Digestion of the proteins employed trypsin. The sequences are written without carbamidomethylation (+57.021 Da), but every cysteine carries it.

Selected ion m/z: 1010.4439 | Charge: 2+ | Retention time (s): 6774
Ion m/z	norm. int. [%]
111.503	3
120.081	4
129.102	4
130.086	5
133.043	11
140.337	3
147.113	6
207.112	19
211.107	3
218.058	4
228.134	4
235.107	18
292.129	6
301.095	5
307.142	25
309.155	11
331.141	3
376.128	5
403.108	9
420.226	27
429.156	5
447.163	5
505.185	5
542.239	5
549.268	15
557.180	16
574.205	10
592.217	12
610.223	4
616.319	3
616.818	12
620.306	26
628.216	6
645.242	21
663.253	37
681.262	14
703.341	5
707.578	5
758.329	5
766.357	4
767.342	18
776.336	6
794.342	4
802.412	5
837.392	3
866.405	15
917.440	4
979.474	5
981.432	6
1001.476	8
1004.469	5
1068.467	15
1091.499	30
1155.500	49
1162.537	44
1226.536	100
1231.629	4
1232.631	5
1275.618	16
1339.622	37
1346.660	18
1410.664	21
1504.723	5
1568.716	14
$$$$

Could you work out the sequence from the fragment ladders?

The precursor sits at m/z 1010.4439 with charge 2+, so the neutral mass is 2018.873 Da.

y fragments, read from the C-terminus, starting with one water and one proton (19.018):
y1 147.113: +128.095 = K
y2 307.142: +160.029 = C(+57.02)
y3 420.226: +113.084 = L/I
y4 549.268: +129.042 = E
y5 620.306: +71.038 = A
y6 767.342: +147.036 = M(+15.99)
y7 866.405: +99.063 = V
y8 981.432: +115.027 = D
y9 1068.467: +87.035 = S
y10 1155.500: +87.033 = S
y11 1226.536: +71.036 = A
y12 1339.622: +113.086 = L/I
y13 1410.664: +71.042 = A
y15 1568.716: +158.052 = perhaps A + S, or G + T (order unknown)
Going from the last y ion to the whole peptide (MH+): 451.16 = an unresolved gap

b series (read from the N-terminus; start 1.007, a proton):
b2 235.107: +234.100 = perhaps A + Y, or F + S, or H + P (order unknown)
b3 292.129: +57.022 = G
b? 610.223: +318.094 = an unresolved gap
b? 681.262: +71.039 = A
b? 794.342: +113.080 = L/I

From b 292.129, y 1568.716 and the neutral mass: 160.04 = C(+57.02)

Combined: (234.100 Da)GC(158.052 Da)ALASSDVM[+15.9949]AELCK. These steps give only the mass of each gap. Read L as L or I.

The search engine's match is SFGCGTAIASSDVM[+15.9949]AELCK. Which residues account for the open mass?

234.100: SF, 234.100 by calculation
158.052: GT, 158.069 by calculation
Total: 2018.875 Da calculated, 2018.873 Da from the precursor.

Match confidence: almost certain
Peaks accounted for:
mz,ion
147.113,y1
307.142,y2
420.226,y3
549.268,y4
620.306,y5
767.342,y6
866.405,y7
981.432,y8
1068.467,y9
1155.500,y10
1226.536,y11
1339.622,y12
1410.664,y13
1568.716,y15
235.107,b2
292.129,b3
610.223,b6
681.262,b7
794.342,b8
129.102,y1-H2O
130.086,y1-NH3
703.341,y6-CH4SO
802.412,y7-CH4SO
917.440,y8-CH4SO
1004.469,y9-CH4SO
1091.499,y10-CH4SO
1162.537,y11-CH4SO
1275.618,y12-CH4SO
1346.660,y13-CH4SO
1504.723,y15-CH4SO
592.217,b6-H2O
663.253,b7-H2O
776.336,b8-H2O
207.112,a2
766.357,a8
218.058,int GC
376.128,int GCGT
120.081,imm. F
133.043,imm. C(cam)